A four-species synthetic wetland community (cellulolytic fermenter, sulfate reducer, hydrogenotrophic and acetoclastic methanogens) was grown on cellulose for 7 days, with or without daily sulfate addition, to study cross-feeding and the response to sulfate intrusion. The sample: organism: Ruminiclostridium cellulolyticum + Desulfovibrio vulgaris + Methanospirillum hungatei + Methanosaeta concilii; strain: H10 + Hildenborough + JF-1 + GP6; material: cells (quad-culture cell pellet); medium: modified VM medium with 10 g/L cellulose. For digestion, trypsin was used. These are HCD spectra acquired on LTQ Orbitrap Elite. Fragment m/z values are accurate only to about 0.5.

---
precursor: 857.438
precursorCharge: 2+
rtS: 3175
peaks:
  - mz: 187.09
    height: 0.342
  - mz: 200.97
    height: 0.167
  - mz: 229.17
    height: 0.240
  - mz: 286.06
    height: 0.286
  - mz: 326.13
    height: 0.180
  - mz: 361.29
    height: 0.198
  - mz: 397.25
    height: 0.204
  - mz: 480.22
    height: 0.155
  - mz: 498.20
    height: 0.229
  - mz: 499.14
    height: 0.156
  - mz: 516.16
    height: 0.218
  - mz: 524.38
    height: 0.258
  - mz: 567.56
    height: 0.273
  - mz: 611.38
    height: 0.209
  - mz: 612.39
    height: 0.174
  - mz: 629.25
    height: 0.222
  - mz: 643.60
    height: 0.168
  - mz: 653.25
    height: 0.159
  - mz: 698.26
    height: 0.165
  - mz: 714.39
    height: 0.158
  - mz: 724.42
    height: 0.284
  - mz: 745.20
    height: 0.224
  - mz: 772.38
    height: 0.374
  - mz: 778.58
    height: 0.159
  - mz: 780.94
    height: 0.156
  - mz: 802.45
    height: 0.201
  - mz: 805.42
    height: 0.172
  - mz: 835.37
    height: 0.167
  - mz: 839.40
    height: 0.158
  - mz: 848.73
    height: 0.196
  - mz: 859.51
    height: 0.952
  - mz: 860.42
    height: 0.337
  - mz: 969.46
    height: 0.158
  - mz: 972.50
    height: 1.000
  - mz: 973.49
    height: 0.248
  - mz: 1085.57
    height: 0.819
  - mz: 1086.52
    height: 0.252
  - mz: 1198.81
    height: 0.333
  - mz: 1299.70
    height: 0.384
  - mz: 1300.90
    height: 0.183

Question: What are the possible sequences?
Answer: DAVETLLLSTFYEGR, 99%

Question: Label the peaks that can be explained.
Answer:
187.09 → b2
286.06 → b3
361.29 → y3
397.25 → b4-18
498.20 → b5-18
516.16 → b5
524.38 → y4
611.38 → b6-18
629.25 → b6
653.25 → y5-18
724.42 → b7-18
772.38 → y6
848.73 → precursor-18^2
859.51 → y7
860.42 → y7 M+1
972.50 → y8
973.49 → y8 M+1
1085.57 → y9
1086.52 → y9 M+1
1198.81 → y10
1299.70 → y11
1300.90 → y11 M+1

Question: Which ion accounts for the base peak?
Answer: At m/z 972.50: y8, corresponding to the last 8 residues (LSTFYEGR), charge 1+.

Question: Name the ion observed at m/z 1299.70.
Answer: The identity of the m/z 1299.70 peak is y11: the last 11 residues (TLLLSTFYEGR), charge 1+.

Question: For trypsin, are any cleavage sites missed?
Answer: The peptide contains none.

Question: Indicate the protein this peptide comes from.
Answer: PP-loop domain protein (Ccel_3405, B8I1Q8, Ruminiclostridium cellulolyticum), residues 137 to 151.